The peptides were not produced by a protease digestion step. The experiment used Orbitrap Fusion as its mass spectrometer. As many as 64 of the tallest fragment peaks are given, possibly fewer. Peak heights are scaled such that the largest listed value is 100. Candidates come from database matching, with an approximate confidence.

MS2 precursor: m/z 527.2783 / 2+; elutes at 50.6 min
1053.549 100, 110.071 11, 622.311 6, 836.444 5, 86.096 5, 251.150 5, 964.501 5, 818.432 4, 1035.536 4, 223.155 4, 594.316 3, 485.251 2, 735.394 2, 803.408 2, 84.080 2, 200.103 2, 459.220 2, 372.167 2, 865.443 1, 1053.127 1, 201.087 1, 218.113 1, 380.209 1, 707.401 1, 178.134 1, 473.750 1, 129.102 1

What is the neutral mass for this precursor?
1052.542 Da = 2 × (m/z − 1.00728).

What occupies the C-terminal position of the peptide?
A, alanine.

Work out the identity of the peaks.
y2+: 218.113
y7+: 803.408
b2+: 251.150
b4+: 485.251
b5+: 622.311
b6+: 735.394
b7+: 836.444
b8+: 964.501
y2-H2O+: 200.103
y2-NH3+: 201.087
b3-H2O+: 380.209
b7-H2O+: 818.432
b8-H2O++: 473.750
a2+: 223.155
a5+: 594.316
a6+: 707.401
precursor+: 1053.549
FSH internal: 372.167
immonium L/I: 86.096
immonium H: 110.071

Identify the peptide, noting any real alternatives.
HLFSHLTQA
Confidence in the match: confident